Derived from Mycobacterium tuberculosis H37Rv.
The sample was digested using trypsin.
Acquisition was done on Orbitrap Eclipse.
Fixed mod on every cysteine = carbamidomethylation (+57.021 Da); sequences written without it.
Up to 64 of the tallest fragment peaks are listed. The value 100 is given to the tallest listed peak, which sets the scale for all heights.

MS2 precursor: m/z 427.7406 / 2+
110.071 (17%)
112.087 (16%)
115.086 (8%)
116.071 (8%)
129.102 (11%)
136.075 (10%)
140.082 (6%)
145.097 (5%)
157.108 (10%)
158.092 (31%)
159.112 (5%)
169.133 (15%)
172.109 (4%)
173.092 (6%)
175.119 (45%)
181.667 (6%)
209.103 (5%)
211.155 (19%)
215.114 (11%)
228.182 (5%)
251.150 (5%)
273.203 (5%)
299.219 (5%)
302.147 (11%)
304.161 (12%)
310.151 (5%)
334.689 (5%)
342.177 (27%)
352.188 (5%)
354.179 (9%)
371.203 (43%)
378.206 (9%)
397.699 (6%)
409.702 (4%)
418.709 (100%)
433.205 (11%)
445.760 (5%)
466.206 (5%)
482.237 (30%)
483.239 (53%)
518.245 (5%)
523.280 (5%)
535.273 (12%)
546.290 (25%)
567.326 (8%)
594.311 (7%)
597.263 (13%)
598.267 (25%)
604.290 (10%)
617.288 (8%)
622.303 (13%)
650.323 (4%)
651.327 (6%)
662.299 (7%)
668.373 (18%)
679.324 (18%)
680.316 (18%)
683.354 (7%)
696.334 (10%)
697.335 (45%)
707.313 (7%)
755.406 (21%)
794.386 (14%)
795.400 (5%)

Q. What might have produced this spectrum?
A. {"VSTTYKR": "very likely"}

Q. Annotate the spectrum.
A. 112.087 Imm-R-NH3, 136.075 Imm-Y, 157.108 y1-H2O+, 158.092 y1-NH3+, 159.112 a2+, 175.119 y1+, 334.689 y5++, 378.206 y6++, 567.326 y4+, 668.373 y5+, 755.406 y6+
Looks chimeric with: RVDYSGR/2 at m/z 426.72, with 371.203 b3+, 482.237 y4+, 597.263 y5+, 696.334 y6+